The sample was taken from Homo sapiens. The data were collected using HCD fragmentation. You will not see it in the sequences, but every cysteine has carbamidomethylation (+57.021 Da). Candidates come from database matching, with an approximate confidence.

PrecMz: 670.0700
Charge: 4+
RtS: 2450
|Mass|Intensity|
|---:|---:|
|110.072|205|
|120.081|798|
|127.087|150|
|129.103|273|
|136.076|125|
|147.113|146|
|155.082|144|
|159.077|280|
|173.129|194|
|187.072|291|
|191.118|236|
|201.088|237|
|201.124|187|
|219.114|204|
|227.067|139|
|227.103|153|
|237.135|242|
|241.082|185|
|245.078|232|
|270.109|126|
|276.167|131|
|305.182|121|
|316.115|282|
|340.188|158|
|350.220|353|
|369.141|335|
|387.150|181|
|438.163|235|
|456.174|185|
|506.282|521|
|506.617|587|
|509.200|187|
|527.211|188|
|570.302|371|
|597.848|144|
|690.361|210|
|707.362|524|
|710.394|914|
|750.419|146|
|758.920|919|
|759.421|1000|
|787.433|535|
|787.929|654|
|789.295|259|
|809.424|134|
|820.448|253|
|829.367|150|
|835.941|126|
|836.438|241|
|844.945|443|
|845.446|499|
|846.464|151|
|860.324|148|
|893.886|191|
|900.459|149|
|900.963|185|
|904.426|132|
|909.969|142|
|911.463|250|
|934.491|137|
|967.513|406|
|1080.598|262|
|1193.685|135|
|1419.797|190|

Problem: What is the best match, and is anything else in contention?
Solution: EEQSAEDAEDGPPELLFIHGGHTAK 90%

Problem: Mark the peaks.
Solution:
| m/z | ion |
|---|---|
| 110.072 | immonium H |
| 120.081 | immonium F |
| 127.087 | int. GP-CO |
| 129.103 | y1-H2O |
| 147.113 | y1 |
| 155.082 | int. GP |
| 159.077 | int. SA |
| 187.072 | int. DA |
| 201.088 | int. AE |
| 201.124 | y2-NH3 |
| 227.067 | int. ED-H2O |
| 227.103 | int. PE |
| 241.082 | b2-H2O |
| 245.078 | int. ED |
| 270.109 | int. DGP |
| 316.115 | int. AED |
| 340.188 | int. PEL |
| 369.141 | b3-H2O |
| 387.150 | b3 |
| 456.174 | b4-H2O |
| 506.282 | y14+++ |
| 506.617 | y14+++ isotope |
| 527.211 | b5-H2O |
| 570.302 | y6 |
| 707.362 | y7 |
| 710.394 | y13++ |
| 758.920 | y14++ |
| 759.421 | y14++ isotope |
| 787.433 | y15++ |
| 787.929 | y15++ isotope |
| 789.295 | b7 |
| 820.448 | y8 |
| 835.941 | y16-H2O++ |
| 836.438 | y16-NH3++ |
| 844.945 | y16++ |
| 845.446 | y16++ isotope |
| 860.324 | b8 |
| 900.459 | y17-H2O++ |
| 900.963 | y17-NH3++ |
| 967.513 | y9 |
| 1080.598 | y10 |
| 1193.685 | y11 |

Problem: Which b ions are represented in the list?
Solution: b3, b7 and b8.